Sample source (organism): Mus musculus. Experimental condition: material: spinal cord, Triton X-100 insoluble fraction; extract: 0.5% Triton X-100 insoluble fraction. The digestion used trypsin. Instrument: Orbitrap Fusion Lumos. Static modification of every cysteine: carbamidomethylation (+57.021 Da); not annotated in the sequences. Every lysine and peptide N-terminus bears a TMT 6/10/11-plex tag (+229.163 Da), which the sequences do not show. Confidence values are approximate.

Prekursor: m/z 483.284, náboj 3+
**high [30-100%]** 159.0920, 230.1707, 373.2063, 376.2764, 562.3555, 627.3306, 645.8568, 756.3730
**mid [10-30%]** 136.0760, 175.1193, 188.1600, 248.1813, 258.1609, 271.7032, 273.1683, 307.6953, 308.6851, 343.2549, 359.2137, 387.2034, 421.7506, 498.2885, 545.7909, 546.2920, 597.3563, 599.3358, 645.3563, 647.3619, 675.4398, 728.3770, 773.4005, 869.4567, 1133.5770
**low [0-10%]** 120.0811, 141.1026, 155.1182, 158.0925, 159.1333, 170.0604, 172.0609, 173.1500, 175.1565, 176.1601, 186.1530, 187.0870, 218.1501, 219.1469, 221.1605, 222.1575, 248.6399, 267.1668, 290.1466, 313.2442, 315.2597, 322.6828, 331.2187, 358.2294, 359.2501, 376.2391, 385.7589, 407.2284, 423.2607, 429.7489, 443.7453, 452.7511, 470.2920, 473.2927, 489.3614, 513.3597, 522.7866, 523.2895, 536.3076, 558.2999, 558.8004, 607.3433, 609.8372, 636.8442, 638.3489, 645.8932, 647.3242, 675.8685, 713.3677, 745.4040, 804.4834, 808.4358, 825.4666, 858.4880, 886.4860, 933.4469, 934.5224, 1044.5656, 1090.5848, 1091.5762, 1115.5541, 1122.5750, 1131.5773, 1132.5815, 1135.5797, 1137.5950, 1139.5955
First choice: EREELWK, probability 0.99
Modified residues: only the fixed ones
Elemental formula: C60[13C]8H108N14[15N]2O18
Monoisotopic mass: 1446.8237 Da
Intensity explained: 46%
Bonds covered: 6 of 6
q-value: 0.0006
Precursor neutral mass: 1446.830 Da
Explained peaks:
159.0920 → imm. W
230.1707 → cleaved tag
258.1609 → b2++
273.1683 → y2-NH3++
322.6828 → b3++
331.2187 → a1
359.2137 → b1
359.2501 → y1-NH3
376.2764 → y1
387.2034 → b4++
443.7453 → b5++
498.2885 → b2-NH3
536.3076 → y6-H2O++
562.3555 → y2
627.3306 → b3-NH3
675.4398 → y3
745.4040 → a4
756.3730 → b4-NH3
773.4005 → b4
804.4834 → y4
858.4880 → a5
869.4567 → b5-NH3
886.4860 → b5